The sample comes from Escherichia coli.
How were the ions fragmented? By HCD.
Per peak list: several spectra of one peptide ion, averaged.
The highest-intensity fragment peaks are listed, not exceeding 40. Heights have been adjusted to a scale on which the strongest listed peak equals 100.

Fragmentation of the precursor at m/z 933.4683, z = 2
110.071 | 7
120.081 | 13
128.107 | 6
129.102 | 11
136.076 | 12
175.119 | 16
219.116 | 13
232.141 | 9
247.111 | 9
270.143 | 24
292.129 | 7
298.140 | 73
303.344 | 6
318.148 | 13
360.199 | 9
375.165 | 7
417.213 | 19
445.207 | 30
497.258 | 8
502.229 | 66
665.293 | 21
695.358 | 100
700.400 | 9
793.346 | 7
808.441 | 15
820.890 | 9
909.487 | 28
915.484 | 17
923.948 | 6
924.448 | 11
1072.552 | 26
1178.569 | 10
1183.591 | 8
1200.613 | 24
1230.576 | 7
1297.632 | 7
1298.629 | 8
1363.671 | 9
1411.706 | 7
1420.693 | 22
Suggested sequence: (pam)-NIFGYQYTIPTHQGR
Confidence: secure, 99%
Modified residues: propionamide on the N-terminus
Formula: C85H124N24O24
Matched intensity: 44%
Taxon: Escherichia coli
Order not fixed by the main ion series: N1-F3, P10-T11
Ions assigned: 175.119: y(1), 232.141: y(2), 360.199: y(3), 497.258: y(4), 695.358: y(6), 808.441: y(7), 909.487: y(8), 1072.552: y(9), 1200.613: y(10), 1363.671: y(11), 1420.693: y(12), 1183.591: y(10)-NH3, 292.129: int(YQ), 110.071: immonium H, 120.081: immonium F, 136.076: immonium Y